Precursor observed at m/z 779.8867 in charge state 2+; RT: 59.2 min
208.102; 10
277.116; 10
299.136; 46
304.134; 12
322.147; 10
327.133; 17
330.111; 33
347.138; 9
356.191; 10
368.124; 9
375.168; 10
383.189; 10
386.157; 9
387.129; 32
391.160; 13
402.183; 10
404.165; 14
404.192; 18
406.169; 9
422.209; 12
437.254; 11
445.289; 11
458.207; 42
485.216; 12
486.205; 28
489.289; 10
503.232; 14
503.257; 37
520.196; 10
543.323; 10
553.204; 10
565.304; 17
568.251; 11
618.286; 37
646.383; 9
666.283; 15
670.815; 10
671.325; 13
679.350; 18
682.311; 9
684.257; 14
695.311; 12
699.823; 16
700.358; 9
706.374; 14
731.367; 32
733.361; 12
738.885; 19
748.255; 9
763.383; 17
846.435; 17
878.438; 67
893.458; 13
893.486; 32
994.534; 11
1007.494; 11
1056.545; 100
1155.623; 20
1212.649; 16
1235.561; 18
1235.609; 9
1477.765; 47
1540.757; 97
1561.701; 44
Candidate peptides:
1. QAM[Oxidation]GVYLTNYQVR, probability 99%
Chemical formula: C68H107N19O21S | Monoisotopic mass: 1557.7610 Da | Mass error: -1.4 ppm | Cleavages seen: 6 of 12 | Protein match: DNA-directed RNA polymerase II subunit RPB2 (rpb2, Q02061) | Neutral mass: 1557.759 Da | Order taken from the database: Q1-M3, L7-T8, Y10-R13
Fragment ions: y(8) = 1056.545 | b(3)-NH3 = 330.111 | b(4)-NH3 = 387.129 | y(7) = 893.486 | b(5)-NH3 = 486.205 | y(9) = 1155.623 | y(5) = 679.350 | y(6)-NH3 = 763.383 | y(4) = 565.304 | y(10) = 1212.649 | b(6) = 666.283 | b(5) = 503.232 | b(4) = 404.165 | y(11)-H2O²⁺ = 671.325 | b(5)-H2O = 485.216 | int M[Oxidation]GV = 304.134 | int AM[Oxidation]GV = 375.168 | int NYQ = 406.169 | b(3) = 347.138

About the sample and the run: The origin of the sample is Schizosaccharomyces pombe 927. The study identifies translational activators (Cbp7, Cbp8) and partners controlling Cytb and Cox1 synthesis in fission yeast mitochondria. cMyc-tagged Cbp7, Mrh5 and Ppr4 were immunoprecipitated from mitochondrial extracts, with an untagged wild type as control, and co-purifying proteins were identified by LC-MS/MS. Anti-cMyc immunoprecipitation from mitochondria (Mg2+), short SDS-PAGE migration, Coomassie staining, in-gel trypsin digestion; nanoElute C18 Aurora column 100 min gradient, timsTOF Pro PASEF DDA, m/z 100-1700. Digestion enzyme: trypsin. Instrument of acquisition: timsTOF Pro.